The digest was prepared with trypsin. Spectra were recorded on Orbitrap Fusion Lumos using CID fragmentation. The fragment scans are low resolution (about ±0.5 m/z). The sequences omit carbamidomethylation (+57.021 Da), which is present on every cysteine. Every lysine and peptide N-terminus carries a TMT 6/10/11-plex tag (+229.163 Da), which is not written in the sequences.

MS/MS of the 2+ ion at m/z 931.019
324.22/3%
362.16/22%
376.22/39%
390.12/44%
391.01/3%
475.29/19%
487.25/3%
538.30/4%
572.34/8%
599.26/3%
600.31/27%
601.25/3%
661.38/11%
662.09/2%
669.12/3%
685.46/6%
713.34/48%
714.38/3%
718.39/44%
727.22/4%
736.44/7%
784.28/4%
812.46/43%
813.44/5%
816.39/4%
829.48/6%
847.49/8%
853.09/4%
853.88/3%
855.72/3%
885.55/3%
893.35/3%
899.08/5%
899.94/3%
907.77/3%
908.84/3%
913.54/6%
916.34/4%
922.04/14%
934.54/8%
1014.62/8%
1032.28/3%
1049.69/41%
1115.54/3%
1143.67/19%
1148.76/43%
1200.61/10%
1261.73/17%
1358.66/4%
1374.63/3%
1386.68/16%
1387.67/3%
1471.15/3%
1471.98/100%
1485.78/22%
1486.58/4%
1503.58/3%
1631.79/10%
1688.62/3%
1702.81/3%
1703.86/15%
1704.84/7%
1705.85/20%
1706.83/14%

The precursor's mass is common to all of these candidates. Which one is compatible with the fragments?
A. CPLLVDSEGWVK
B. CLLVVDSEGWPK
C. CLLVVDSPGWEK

Answer: A (CPLLVDSEGWVK). The matched b and y ions number 22 for A, 6 for B and 6 for C.

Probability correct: 99%
Peak assignments:
  362.16 a1
  376.22 y1
  390.12 b1
  391.01 b1 iso1
  475.29 y2
  487.25 b2
  572.34 a3
  600.31 b3
  601.25 b3 iso1
  661.38 y3
  685.46 a4
  713.34 b4
  714.38 b4 iso1
  718.39 y4
  736.44 y11++
  812.46 b5
  813.44 b5 iso1
  829.48 y5-H2O
  847.49 y5
  922.04 parent-H2O++
  934.54 y6
  1014.62 b7
  1049.69 y7
  1115.54 a8
  1143.67 b8
  1148.76 y8
  1200.61 b9
  1261.73 y9
  1358.66 a10
  1374.63 y10
  1386.68 b10
  1387.67 b10 iso1
  1471.98 y11
  1485.78 b11